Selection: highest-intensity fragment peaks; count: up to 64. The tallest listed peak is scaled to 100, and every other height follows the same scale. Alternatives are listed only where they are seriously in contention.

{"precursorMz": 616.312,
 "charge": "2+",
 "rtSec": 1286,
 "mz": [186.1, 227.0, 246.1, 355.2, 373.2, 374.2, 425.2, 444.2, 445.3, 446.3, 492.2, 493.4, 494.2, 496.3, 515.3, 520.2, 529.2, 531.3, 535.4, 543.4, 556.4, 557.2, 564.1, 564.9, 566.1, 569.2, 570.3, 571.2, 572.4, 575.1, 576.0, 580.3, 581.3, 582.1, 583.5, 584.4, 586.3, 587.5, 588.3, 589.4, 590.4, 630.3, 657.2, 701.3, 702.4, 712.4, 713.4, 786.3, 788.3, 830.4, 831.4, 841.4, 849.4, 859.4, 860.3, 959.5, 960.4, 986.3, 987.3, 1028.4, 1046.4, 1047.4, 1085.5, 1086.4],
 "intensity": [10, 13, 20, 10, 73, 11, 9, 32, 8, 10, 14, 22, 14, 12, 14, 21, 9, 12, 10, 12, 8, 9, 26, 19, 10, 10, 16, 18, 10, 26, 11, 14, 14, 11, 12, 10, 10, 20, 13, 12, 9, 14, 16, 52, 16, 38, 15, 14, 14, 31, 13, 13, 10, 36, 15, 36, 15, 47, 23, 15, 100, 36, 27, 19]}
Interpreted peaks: 373.2 y3 +PEK, 444.2 y4 +A, 515.3 y5 +A, 701.3 y7 +VS, 830.4 y8 +E, 959.5 y9 +E, 1046.4 y10 +S, 186.1 b2 +GK, 531.3 b5 +SEE, 630.3 b6 +V, 788.3 b8 +SA, 859.4 b9 +A, 1085.5 b11 +PE, 355.2 y3-18, 841.4 b9-18, 445.3 y4 iso1, 702.4 y7 iso1, 831.4 y8 iso1, 860.3 b9 iso1, 960.4 y9 iso1, 1047.4 y10 iso1, 1086.4 b11 iso1
Interpretation: GKSEEVSAAPEK
Chance of being right: 99%
Next best: -
Mods: none; Elemental formula: C51H86N14O21; Calculated monoisotopic mass: 1230.6092 Da; Protein: Uncharacterized protein (TCDM_08767, V5D7G9); Protein positions: 8-19; Observed mass: 1230.609 Da; Order not fixed by the main ion series: G1-K2, P10-E11

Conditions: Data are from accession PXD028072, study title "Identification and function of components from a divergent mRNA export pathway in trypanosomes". Sample: Trypanosoma cruzi Dm28c. The study looks for protein interactors of the mRNA export factors TcSub2 and TceIF4AIII in Trypanosoma cruzi, to find new parts of the trypanosome mRNA maturation and export machinery. Each bait purification is paired with a wild-type control purification. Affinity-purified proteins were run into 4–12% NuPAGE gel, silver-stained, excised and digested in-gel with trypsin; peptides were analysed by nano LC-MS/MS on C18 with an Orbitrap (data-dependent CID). Sample conditions: strain: Dm28c; genotype: wild type. The digestion used trypsin. Mass spectrometer used: LTQ Orbitrap XL ETD. Fragment tolerance: 0.5 m/z.